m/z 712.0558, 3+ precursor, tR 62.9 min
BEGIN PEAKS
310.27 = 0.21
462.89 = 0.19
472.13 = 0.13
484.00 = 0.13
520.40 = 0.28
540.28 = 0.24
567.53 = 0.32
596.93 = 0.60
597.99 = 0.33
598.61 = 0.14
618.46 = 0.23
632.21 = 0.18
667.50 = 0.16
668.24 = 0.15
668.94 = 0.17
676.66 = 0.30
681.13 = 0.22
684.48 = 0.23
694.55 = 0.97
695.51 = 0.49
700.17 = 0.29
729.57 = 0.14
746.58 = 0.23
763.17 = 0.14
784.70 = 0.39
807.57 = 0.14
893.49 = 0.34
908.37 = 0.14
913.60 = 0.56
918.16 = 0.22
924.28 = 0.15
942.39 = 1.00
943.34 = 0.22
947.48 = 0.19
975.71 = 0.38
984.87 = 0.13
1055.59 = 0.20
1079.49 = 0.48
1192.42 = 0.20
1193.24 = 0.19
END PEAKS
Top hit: SVIPAVEGGGIVIPNPNPLSGF
Chance of being right: 0.60
Runners-up: none of these [0.40]
Observed mass: 2133.146 Da
Assigned peaks: 310.27 -> y3, 520.40 -> y5, 540.28 -> b12 2+, 567.53 -> b6, 596.93 -> b13 2+, 942.39 -> y9, 943.34 -> y9 13C, 947.48 -> b20-H2O 2+, 1055.59 -> y10, 1079.49 -> b12

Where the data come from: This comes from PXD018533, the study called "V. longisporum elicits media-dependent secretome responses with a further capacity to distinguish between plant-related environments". The sample originates from Verticillium longisporum. The proteins were cleaved with trypsin. Mass spectrometer: LTQ Orbitrap Velos. Fragmentation method: CID. Fragment tolerance: 0.5 m/z.